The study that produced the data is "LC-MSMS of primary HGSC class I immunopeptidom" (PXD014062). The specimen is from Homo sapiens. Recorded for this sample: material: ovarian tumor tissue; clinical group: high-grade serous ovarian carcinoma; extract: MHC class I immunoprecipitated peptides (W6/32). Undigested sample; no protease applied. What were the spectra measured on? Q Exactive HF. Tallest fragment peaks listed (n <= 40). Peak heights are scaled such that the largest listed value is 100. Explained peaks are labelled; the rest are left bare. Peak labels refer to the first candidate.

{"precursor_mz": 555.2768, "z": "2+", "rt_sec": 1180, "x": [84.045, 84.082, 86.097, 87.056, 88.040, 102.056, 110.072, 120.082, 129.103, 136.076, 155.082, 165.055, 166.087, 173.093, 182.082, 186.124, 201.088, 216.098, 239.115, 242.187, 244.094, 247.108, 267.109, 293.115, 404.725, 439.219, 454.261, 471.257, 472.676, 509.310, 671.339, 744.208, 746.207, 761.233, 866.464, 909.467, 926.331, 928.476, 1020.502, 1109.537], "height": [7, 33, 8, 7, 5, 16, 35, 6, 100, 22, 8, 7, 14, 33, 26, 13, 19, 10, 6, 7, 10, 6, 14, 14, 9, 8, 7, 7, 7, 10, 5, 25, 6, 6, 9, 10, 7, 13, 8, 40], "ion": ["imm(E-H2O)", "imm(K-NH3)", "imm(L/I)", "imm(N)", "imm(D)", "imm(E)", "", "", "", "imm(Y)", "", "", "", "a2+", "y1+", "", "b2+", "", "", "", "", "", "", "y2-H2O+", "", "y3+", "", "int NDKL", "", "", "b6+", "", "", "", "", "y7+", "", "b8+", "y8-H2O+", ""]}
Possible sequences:
1. AENDKLKEY [90%]
Elemental formula: C48H76N12O18 | Theoretical neutral mass: 1108.5401 Da | Precursor mass error: -0.9 ppm | Share of listed intensity explained: 40% | Backbone bonds with an ion: 3 of 8 | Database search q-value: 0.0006 | Protein's organism: Homo sapiens